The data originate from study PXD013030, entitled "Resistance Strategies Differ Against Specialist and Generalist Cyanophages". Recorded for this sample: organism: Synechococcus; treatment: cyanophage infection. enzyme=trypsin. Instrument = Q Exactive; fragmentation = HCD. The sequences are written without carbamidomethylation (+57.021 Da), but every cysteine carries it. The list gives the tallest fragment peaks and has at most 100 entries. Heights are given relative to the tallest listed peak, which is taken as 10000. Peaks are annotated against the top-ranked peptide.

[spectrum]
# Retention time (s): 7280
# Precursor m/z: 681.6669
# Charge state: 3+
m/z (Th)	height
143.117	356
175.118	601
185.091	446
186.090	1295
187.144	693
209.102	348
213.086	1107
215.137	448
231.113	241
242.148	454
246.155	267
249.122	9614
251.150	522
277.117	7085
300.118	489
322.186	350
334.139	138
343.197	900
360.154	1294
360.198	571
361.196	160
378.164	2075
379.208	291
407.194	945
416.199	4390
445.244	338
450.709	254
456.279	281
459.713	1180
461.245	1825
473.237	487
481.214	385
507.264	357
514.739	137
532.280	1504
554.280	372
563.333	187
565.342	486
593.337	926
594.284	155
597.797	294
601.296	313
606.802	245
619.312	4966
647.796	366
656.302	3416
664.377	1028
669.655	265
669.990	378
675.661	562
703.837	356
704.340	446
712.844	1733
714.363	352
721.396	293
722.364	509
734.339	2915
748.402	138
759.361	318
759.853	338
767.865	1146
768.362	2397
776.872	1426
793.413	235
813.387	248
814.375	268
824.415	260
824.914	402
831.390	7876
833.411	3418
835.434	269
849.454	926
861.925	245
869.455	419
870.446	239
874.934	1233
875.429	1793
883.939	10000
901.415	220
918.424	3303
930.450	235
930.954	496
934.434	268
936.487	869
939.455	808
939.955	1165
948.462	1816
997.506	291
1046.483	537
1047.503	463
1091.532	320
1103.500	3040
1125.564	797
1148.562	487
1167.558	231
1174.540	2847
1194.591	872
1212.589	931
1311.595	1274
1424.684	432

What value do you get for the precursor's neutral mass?
Mass (neutral) 2041.979 Da, computed as (m/z − 1.00728) × 3.

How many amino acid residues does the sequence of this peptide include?
Residues: 19.

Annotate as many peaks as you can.
y1 +R 175.118
y2 +A 246.155
y3 +N 360.198
y4 +T 461.245
y5 +A 532.280
y7 +DS 734.339
y8 +P 831.390
y8^2+ 416.199
y9 +S 918.424
y9^2+ 459.713
y10 +Q 1046.483
y11 +G 1103.500
y12 +A 1174.540
y13 +H 1311.595
y13^2+ 656.302
y15^2+ +QL 776.872
y16^2+ +L 833.411
y17^2+ +T 883.939
y18^2+ +E 948.462
b2 +FE 277.117
b3 +T 378.164
b5 +LQ 619.312
b7 +LH 869.455
b9 +AG 997.506
b10 +Q 1125.564
b11 +S 1212.589
b11^2+ 606.802
b13 +PD 1424.684
b13^2+ 712.844
y8-18 813.387
y8-17 814.375
y8-18^2+ 407.194
y9-18^2+ 450.709
y10-18^2+ 514.739
y13-17^2+ 647.796
y15-18^2+ 767.865
y15-17^2+ 768.362
y16-18^2+ 824.415
y17-18^2+ 874.934
y17-17^2+ 875.429
y18-18^2+ 939.455
y18-17^2+ 939.955
b3-18 360.154
b4-18 473.237
b5-18 601.296
b10-18^2+ 554.280
b11-18 1194.591
b11-18^2+ 597.797
b13-18^2+ 703.837
a2 249.122
parent-18^3+ 675.661
internal SP 185.091
internal TL-28 187.144
internal HA 209.102
internal PD 213.086
internal TL 215.137
internal LQ 242.148
internal LH 251.150
internal SPD 300.118
internal LHA 322.186
internal TLQ 343.197
internal QLH 379.208
internal TLQL 456.279
b13-18^2+ M+1 704.340
y16-18^2+ M+1 824.914

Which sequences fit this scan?
FETLQLHAGQSPDSATNAR
Estimated confidence: confident, 99%

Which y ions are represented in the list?
y1, y2, y3, y4, y5, y7, y8, y9, y10, y11, y12, y13, y15, y16, y17 and y18.